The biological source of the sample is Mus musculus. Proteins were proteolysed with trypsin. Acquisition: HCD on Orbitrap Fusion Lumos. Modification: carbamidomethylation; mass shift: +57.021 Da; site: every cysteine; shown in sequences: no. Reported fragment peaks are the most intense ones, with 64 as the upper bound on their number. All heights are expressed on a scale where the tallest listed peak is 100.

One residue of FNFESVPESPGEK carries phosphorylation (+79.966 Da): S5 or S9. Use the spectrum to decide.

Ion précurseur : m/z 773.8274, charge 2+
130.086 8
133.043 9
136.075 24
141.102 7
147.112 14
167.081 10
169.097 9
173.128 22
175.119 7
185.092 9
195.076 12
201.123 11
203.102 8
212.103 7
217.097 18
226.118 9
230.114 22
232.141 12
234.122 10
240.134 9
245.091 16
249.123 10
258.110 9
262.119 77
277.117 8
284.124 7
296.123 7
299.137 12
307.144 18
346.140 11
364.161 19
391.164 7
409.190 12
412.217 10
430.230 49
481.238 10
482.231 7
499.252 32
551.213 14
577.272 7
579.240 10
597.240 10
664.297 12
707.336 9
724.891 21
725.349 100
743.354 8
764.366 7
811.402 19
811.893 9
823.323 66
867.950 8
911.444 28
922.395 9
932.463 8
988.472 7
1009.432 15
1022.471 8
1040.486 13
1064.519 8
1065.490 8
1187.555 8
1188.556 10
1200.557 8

S9 accounts for y5 at 597.240, y7 at 823.323 and y8 at 922.395, which S5 cannot do. The modification is on S9: FNFESVPES(ph)PGEK.

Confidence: near certain, 99%
Peak identities:
mz,ion
147.11,y1 +K
430.23,y4 +PGE
597.24,y5 +S(ph)
823.32,y7 +PE
922.40,y8 +V
1009.43,y9 +S
262.12,b2 +FN
409.19,b3 +F
130.09,y1-NH3
412.22,y4-H2O
499.25,y5-H3PO4
725.35,y7-H3PO4
911.44,y9-H3PO4
1040.49,y10-H3PO4
1187.56,y11-H3PO4
245.09,b2-NH3
234.12,a2
249.12,int. FE-CO
277.12,int. FE
284.12,int. PGE
391.16,int. NFE
1188.56,y11-H3PO4+i